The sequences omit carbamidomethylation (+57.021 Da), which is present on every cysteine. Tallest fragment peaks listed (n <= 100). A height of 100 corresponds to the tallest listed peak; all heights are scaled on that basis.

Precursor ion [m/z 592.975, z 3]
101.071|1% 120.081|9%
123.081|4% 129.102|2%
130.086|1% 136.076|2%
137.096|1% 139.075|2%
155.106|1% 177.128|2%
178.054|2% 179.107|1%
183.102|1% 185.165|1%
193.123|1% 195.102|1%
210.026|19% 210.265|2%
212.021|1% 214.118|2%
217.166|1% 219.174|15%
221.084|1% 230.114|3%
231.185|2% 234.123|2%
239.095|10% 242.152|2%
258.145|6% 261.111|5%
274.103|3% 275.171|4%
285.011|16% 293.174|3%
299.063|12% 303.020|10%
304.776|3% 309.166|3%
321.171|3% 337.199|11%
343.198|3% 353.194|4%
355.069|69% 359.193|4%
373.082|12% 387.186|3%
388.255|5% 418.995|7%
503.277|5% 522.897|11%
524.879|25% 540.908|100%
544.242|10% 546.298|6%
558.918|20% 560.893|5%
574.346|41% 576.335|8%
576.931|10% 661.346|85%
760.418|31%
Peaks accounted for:
  275.17 y2
  388.26 y3
  503.28 y4
  661.35 y6
  760.42 y7
  544.24 b6
  129.10 y1-H2O
  130.09 y1-NH3
  258.15 y2-NH3
  230.11 int. SAA
  274.10 int. ASD
  343.20 int. SAAI
  387.19 int. ASDI
  101.07 immonium Q
  120.08 immonium F
Candidates, best first:
#1 ADQSAAIVNFVASDIQK (90%)
Modifications: none | Chemical formula: C77H125N21O27 | Bonds covered: 6 of 16 | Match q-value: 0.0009 | Source protein: ABC transporter, multidrug resistance associated protein (CHLRE_02g097800v5, A0A2K3E226) | Position in protein: 195-211 | Observed mass: 1775.903 Da | Order taken from the database: A1-A6, I7-F10, A12-S13, Q16-K17

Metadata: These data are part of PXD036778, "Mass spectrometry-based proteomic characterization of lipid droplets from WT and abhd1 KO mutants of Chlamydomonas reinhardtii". Source species: Chlamydomonas reinhardtii. Conditions of this sample: material: isolated lipid droplets; treatment: nitrogen starvation; genotype: abhd1-2 knockout. Proteins were cut into peptides with trypsin. Measured on Q Exactive HF.